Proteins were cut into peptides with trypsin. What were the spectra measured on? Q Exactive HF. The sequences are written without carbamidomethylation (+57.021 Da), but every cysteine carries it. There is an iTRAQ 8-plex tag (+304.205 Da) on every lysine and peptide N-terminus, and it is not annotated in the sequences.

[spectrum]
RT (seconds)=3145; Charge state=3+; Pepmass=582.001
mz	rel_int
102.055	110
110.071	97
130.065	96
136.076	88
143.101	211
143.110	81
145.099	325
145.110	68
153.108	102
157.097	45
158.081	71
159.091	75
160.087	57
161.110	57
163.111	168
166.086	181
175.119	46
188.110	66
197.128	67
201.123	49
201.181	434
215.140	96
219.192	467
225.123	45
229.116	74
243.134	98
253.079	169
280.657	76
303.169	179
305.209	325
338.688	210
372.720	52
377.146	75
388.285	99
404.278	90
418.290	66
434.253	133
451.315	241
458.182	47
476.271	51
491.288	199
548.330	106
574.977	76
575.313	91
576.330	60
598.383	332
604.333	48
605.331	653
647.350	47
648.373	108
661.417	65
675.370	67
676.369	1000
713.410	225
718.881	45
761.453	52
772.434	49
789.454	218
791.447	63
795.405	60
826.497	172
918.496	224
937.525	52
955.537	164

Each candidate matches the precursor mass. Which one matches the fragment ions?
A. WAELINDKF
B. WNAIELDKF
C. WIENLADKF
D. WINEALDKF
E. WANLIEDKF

Candidate B. Compare the matched b and y ions: 4 for A, 10 for B, 4 for C, 6 for D and 7 for E.

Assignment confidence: 0.99
Assignments: 166.086 -> y1+; 598.383 -> y2+; 713.410 -> y3+; 826.497 -> y4+; 955.537 -> y5+; 491.288 -> b1+; 605.331 -> b2+; 676.369 -> b3+; 789.454 -> b4+; 918.496 -> b5+; 937.525 -> y5-H2O+; 772.434 -> b4-NH3+; 648.373 -> a3+; 761.453 -> a4+; 576.330 -> prec-NH3+++; 201.123 -> int(LD-CO); 215.140 -> int(IE-CO); 225.123 -> int(IE-H2O); 229.116 -> int(LD); 243.134 -> int(IE); 548.330 -> int(DK); 661.417 -> int(LDK); 102.055 -> immonium E; 159.091 -> immonium W; 305.209 -> cleaved tag